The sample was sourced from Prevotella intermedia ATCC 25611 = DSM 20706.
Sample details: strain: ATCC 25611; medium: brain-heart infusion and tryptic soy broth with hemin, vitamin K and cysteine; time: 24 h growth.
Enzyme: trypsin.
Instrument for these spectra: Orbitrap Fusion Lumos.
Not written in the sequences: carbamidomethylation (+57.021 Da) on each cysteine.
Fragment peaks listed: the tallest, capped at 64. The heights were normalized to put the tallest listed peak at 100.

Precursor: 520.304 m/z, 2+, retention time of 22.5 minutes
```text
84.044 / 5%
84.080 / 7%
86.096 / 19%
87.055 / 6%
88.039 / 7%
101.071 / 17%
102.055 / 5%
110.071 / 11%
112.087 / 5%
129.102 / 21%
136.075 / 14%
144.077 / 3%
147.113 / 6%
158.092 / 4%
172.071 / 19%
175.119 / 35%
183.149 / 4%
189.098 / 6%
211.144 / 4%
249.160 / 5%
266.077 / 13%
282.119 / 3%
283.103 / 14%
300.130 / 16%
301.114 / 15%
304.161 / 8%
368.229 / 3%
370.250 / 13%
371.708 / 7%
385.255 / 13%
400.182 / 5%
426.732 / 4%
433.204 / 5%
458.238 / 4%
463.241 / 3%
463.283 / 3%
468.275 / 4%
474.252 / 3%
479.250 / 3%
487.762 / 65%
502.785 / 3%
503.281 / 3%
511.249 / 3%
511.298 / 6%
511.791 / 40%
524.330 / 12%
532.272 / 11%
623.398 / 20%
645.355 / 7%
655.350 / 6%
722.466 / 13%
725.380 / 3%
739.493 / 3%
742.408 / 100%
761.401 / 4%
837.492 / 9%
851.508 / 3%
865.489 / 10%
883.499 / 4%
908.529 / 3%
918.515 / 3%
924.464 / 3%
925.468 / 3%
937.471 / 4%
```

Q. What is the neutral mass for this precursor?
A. The expression (m/z − 1.00728) × 2 evaluates to 1038.593 Da.

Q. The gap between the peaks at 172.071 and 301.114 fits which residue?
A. A gap of 129.043 fits glutamate (E), residue mass 129.043.

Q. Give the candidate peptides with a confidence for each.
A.
1. NGEVVRPLR | firm

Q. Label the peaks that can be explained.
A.
m/z 511.791: prec-17^2+
m/z 175.119: y1
m/z 623.398: y5-17
m/z 172.071: b2
m/z 86.096: Imm-L/I
m/z 301.114: b3
m/z 283.103: b3-18
m/z 722.466: y6-17
m/z 370.250: y6^2+
m/z 385.255: y3
m/z 524.330: y4-17
m/z 865.489: b8
m/z 837.492: a8
m/z 511.298: prec-18^2+
m/z 655.350: b6
m/z 87.055: a1
m/z 112.087: Imm-R-17
m/z 84.044: Imm-E-18
m/z 102.055: Imm-E
m/z 400.182: b4
m/z 158.092: y1-17
m/z 851.508: y7-17
m/z 144.077: a2
m/z 908.529: y8-17
m/z 463.283: y8^2+
m/z 739.493: y6
m/z 368.229: y3-17
Further peaks fit a co-eluting peptide: NGQPIVEER, 2+, precursor 521.27. Ions: b3 300.130, y2 304.161, y3 433.204, y4 532.272, y5 645.355, y6 742.408